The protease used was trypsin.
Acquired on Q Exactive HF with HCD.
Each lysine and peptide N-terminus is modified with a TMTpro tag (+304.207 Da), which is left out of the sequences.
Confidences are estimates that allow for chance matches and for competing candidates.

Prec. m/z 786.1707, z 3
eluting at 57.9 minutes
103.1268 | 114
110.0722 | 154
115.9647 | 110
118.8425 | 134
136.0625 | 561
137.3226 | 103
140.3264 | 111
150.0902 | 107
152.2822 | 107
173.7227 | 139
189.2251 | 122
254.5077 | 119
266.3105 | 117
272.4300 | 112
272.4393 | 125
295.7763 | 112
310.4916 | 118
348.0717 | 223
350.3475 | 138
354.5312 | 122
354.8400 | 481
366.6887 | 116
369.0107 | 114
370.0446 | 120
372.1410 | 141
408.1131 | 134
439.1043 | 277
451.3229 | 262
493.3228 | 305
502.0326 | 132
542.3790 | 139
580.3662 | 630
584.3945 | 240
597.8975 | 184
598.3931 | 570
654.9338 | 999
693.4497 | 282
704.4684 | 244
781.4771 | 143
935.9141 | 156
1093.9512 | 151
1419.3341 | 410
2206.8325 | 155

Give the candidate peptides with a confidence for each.
KFTPILVQQLEK (0.99)

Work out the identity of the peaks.
y1 (451.3229) | b3 2+ (493.3228) | y2 (580.3662) | b5 2+ (598.3931) | b6 2+ (654.9338) | y3 (693.4497) | b7 2+ (704.4684)

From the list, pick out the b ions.
b3, b5, b6 and b7.